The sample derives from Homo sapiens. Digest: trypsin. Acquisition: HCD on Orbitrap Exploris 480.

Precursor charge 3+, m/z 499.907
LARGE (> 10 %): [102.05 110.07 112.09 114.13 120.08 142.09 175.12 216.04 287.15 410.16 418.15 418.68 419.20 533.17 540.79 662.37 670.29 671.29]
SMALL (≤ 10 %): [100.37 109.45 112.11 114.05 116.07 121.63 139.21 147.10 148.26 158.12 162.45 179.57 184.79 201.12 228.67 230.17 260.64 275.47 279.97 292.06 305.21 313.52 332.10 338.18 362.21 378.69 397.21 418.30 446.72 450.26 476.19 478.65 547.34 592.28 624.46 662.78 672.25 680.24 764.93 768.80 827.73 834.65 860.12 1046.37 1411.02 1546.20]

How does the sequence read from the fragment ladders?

Charge 3+ and m/z 499.907 put the neutral mass of the precursor at 1496.699 Da.

Start at 19.018 (water plus a proton) and follow the y series from the C-terminus:
y1 175.12: +156.10 = R
y2 418.15: +243.03 = Y(+79.97)
y3 533.17: +115.02 = D
Subtract the last y ion from the whole peptide (MH+): 964.54 = a stretch of undetermined residues

We read the b series from the N-terminus, starting from a proton (1.007):
b1 418.30: +417.29 = L/I with the terminal +304.21
b2 547.34: +129.04 = E
b3 662.37: +115.03 = D

b 662.37 plus y 533.17 differs from the neutral mass plus two protons by 303.17 = a gap that could be F + R

Result: (tmtpro)-LED[gap 303.17]DY(ph)R, incomplete where a mass is shown. I and L are not distinguished.

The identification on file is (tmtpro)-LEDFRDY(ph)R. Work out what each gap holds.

- FR: calculated 303.170, observed 303.17
The whole peptide comes to 1496.699 Da, against 1496.699 measured.

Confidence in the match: very high
Peaks accounted for:
102.05  imm E
112.09  imm R-17
120.08  imm F
175.12  y1
216.04  imm Y(ph)
305.21  intact tag
410.16  y5-17^2
418.15  y2
418.30  b1
418.68  y5^2
419.20  int. DFR
476.19  y6^2
533.17  y3
540.79  b6^2
547.34  b2
662.37  b3
672.25  y4-17